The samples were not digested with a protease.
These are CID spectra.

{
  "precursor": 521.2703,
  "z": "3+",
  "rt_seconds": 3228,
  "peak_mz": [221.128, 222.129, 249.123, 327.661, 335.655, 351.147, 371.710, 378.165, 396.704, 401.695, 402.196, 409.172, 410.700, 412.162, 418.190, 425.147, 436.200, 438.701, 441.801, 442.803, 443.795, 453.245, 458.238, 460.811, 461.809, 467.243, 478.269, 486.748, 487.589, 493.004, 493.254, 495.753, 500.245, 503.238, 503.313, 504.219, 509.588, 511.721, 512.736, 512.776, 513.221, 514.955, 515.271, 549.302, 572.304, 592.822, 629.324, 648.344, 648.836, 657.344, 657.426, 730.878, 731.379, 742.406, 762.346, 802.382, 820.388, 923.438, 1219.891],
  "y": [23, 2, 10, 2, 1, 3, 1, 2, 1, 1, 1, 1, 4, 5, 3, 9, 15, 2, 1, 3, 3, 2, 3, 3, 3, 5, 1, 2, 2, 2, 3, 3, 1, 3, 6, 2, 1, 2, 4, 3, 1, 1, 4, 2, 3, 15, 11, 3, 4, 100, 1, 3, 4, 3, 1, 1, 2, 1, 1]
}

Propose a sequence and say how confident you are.
TFESRAQLGGPEAAK (0.99)

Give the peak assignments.
221.13  a2
249.12  b2
371.71  y8++
378.17  b3
401.70  b7-H2O++
402.20  b7-H2O++ iso1
410.70  b7++
458.24  b8-H2O++
467.24  b8++
486.75  b9-H2O++
487.59  y14+++
495.75  b9++
515.27  precursor-H2O+++
549.30  y11++
572.30  y6
592.82  y12++
629.32  y7
648.34  y13-H2O++
648.84  y13-NH3++
657.34  y13++
730.88  y14++
731.38  y14++ iso1
742.41  y8
802.38  b7-H2O
820.39  b7